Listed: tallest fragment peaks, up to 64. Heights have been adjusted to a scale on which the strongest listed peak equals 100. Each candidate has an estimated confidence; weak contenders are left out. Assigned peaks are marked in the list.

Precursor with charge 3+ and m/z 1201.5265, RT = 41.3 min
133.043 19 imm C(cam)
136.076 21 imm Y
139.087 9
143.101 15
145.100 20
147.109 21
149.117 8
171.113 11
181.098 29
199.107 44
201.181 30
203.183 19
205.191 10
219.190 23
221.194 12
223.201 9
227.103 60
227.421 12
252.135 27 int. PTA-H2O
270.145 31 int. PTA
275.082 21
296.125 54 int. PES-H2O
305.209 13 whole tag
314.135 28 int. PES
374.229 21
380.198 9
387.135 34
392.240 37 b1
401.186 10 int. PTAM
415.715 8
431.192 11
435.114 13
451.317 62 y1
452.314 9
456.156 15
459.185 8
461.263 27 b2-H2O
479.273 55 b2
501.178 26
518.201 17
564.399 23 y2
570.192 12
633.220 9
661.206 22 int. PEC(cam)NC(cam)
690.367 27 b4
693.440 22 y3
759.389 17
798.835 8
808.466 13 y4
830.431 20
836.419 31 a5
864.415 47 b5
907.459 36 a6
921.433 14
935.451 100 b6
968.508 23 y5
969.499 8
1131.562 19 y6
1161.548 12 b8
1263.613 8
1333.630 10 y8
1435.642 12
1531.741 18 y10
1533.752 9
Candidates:
#1 (itraq8)-SSPNC(pam)APEC(cam)NC(cam)PESYPTAMYC(cam)DELK(itraq8) (confidence 90%)
Modifications: an iTRAQ 8-plex tag on the N-terminus, propionamide on C5, carbamidomethylation on C9, carbamidomethylation on C11, carbamidomethylation on C21 and an iTRAQ 8-plex tag on K25 | Share of listed intensity explained: 55% | Backbone bonds with an ion: 14 of 24 | Source protein: Lumican (LUM, A0A452FV45) | Species: Capra hircus | Residues the ladder does not order: P3-N4, P7-E8, C9-Y15, P16-T17, A18-M19

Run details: The sample under study is from Capra hircus. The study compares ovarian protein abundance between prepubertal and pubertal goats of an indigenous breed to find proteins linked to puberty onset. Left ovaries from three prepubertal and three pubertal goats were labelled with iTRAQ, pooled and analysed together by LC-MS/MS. Proteolysis: trypsin. Which instrument? Q Exactive HF.